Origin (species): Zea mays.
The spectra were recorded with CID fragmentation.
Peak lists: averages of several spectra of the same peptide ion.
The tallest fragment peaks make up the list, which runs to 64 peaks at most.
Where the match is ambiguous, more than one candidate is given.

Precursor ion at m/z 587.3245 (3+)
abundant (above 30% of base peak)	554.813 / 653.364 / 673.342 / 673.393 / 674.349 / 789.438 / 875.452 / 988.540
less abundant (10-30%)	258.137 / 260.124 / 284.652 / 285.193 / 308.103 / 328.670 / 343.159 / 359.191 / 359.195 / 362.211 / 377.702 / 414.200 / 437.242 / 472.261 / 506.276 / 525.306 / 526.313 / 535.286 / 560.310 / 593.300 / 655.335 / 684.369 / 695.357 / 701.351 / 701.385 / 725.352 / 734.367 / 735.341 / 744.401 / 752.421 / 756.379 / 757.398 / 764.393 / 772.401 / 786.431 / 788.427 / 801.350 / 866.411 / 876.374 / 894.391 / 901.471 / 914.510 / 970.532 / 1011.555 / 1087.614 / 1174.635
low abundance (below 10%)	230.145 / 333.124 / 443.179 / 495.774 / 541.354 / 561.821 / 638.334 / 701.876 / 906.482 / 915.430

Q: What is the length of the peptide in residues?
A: 16 residues.

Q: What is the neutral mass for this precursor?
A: 1758.952 Da [(m/z − 1.00728) × 3].

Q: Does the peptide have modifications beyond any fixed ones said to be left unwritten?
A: Nope.

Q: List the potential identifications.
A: TSAVLNSVLSDIYHLK
Confidence: 99%
Other possibilities: -

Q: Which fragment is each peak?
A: {"260.12": "b3", "359.19": "b4", "472.26": "b5", "535.29": "y9-H2O^2", "560.31": "y4", "655.34": "b7-H2O", "673.34": "b7", "673.39": "y5", "701.39": "y12^2", "701.88": "y12^2 isotope", "772.40": "b8", "786.43": "y14^2", "788.43": "y6", "875.45": "y7", "970.53": "y8-H2O", "988.54": "y8", "1087.61": "y9", "1174.64": "y10"}

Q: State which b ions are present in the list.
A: b3, b4, b5, b7 and b8.

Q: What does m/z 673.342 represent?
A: At m/z 673.342: b7, corresponding to the first 7 residues (TSAVLNS), charge 1+.

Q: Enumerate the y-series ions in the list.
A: y4, y5, y6, y7, y8, y9, y10, y12 and y14.